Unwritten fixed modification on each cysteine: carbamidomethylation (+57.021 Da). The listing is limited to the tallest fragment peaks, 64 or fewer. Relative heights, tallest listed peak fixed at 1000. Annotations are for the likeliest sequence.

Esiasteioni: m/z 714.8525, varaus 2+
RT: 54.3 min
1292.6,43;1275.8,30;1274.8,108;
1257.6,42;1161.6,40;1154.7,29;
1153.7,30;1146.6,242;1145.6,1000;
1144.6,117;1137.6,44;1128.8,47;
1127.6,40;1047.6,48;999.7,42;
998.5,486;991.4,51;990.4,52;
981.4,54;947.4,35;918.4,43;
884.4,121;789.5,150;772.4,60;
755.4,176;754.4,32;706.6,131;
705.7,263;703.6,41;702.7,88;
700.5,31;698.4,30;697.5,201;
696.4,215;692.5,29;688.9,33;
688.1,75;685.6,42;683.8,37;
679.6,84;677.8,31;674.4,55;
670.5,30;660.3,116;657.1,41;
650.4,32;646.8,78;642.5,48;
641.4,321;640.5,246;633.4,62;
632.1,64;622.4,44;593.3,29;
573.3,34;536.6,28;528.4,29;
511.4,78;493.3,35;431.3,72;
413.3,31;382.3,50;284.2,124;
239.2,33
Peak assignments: y3 +NLK(+8) = 382.3 | y4 +E = 511.4 | y5 +E = 640.5 | y6 +D = 755.4 | y7 +E = 884.4 | y8 +N = 998.5 | y9 +F = 1145.6 | y9^2 = 573.3 | y10^2 +K(+8) = 641.4 | b2 +FK(+8) = 284.2 | b3 +F = 431.3 | b5 +NE = 674.4 | b6 +D = 789.5 | b7 +E = 918.4 | b8 +E = 1047.6 | b9 +N = 1161.6 | b10 +L = 1274.8 | y4-H2O = 493.3 | y5-H2O = 622.4 | y9-H2O = 1127.6 | b3-H2O = 413.3 | b4-NH3 = 528.4 | b6-NH3 = 772.4 | b9-NH3 = 1144.6 | b10-NH3 = 1257.6 | prec-H2O^2 = 705.7 | y8 13C = 999.7 | y9 13C = 1146.6 | b10 13C = 1275.8
Interpretation: FK(+8)FNEDEENLK(+8) - very strong, 99%
Formula: C51[13C]12H93N11[15N]4O22
Intensity explained: 67%
Bond coverage: 10 of 10
Source protein: ATP-dependent Clp protease ATP-binding subunit ClpX (clpX, A6QHK8)
Organism: Staphylococcus aureus
Residues the ladder does not order: none

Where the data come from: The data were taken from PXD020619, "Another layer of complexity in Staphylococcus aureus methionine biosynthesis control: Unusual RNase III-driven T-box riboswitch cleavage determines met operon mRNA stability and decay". Sample: Staphylococcus aureus subsp. aureus str. Newman. Protein digestion was performed with trypsin. Method used for fragmentation: CID. Fragment tolerance: 0.5 m/z.